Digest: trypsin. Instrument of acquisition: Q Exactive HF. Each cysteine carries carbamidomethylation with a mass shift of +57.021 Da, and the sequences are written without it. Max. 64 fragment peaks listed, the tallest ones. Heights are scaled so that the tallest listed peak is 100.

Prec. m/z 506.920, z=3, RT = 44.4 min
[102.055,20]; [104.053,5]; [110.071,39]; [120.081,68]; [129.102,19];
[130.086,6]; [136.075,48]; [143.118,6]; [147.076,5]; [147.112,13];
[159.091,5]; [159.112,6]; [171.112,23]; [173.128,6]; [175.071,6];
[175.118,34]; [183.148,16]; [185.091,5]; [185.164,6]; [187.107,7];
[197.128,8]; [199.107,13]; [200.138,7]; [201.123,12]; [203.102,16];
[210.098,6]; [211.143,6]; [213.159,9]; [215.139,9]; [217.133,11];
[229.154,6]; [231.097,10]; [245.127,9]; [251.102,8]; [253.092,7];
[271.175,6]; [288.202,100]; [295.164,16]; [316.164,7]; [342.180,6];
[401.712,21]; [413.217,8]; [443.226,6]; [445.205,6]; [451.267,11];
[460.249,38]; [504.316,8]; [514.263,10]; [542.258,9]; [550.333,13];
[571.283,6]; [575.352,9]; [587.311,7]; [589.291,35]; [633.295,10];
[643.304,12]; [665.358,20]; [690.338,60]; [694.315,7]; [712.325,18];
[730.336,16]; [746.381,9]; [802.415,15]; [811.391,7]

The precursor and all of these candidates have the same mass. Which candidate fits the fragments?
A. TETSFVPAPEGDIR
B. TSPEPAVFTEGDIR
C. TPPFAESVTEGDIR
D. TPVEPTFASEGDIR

(C)

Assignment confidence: almost certain
Marked peaks:
y1	175.118
y2	288.202
y4	460.249
y5	589.291
y6	690.338
b2	199.107
b4	443.226
b5	514.263
b6	643.304
b7	730.336
y2-NH3	271.175
y5-H2O	571.283
b7-H2O	712.325
b8-H2O	811.391
a2	171.112
int SV-CO	159.112
int VT-CO	173.128
int SV	187.107
int VT	201.123
int TE-CO	203.102
int PF-CO	217.133
int TE	231.097
int PF	245.127
int PFA	316.164
int PPF	342.180
int PPFA	413.217
int PFAE	445.205
int PPFAE	542.258
imm(E)	102.055
imm(F)	120.081